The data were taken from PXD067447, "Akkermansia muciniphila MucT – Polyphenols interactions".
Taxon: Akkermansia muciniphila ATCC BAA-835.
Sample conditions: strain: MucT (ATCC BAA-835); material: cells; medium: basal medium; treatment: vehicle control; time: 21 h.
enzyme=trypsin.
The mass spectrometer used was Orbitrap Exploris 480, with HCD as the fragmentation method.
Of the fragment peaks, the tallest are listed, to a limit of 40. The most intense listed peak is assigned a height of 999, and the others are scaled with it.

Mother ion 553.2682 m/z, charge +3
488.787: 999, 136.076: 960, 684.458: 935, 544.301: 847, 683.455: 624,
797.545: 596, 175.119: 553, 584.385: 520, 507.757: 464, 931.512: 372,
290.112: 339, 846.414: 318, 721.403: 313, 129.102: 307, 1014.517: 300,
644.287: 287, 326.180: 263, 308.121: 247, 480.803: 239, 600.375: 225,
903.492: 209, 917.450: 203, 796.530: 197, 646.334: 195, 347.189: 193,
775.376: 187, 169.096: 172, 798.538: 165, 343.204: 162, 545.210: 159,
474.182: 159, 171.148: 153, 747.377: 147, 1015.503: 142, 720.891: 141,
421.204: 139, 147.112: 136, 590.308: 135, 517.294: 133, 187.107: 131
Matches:
1. VSGEEAAPAAEEAVAEK | 0.99
Chemical formula: C69H112N18O29 | Calculated monoisotopic mass: 1656.7843 Da | Bond coverage: 9 of 16 | Source protein: Large ribosomal subunit protein bL25 (rplY, B2UL21) | Location: 185-201
Peak labels:
147.112	y1
347.189	y3
517.294	y5
646.334	y6
775.376	y7
846.414	y8
917.450	y9
507.757	y10 2+
187.107	b2
644.287	b7
129.102	y1-H2O
169.096	b2-H2O
Likely co-fragmented peptide: GSYLVIRPAK, charge 2, m/z 552.33; its peaks: b3 308.121, b4 421.204, y5 584.385, y6 683.455, y7 796.530